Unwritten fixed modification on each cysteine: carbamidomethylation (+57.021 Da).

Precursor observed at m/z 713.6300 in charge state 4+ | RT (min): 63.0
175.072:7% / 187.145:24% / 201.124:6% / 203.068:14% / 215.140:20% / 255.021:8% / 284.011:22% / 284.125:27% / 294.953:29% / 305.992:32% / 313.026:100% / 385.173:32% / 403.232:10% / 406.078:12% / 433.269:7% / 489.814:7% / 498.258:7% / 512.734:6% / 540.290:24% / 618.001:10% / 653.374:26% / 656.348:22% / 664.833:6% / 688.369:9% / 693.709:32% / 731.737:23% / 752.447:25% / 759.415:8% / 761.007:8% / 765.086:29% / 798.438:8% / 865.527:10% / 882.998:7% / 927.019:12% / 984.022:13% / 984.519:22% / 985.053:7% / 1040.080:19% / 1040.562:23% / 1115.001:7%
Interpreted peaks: 403.23 [y(3)]; 540.29 [y(4)]; 653.37 [y(5)]; 752.45 [y(6)]; 865.53 [y(7)]; 433.27 [y(7)^2+]; 489.81 [y(8)^2+]; 618.00 [y(16)^3+]; 693.71 [y(18)^3+]; 765.09 [y(20)^3+]
Best hit: [+42.0106]-SKDSVTILNSGEDKIEDILVLHLDR
How sure: 0.90
Modified residues: acetylation on the N-terminus | Chemical formula: C123H207N33O44 | Theoretical neutral mass: 2850.4975 Da | Precursor mass error: -2.3 ppm | Protein match: Inositol polyphosphate 5-phosphatase OCRL (OCRL, Q01968) | Organism: Homo sapiens | Precursor neutral mass: 2850.491 Da | Order not fixed by the main ion series: S1-V5, T6-I7, L8-N9, S10-D17, L23-R25

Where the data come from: Sample organism: Homo sapiens. Ions fragmented via HCD.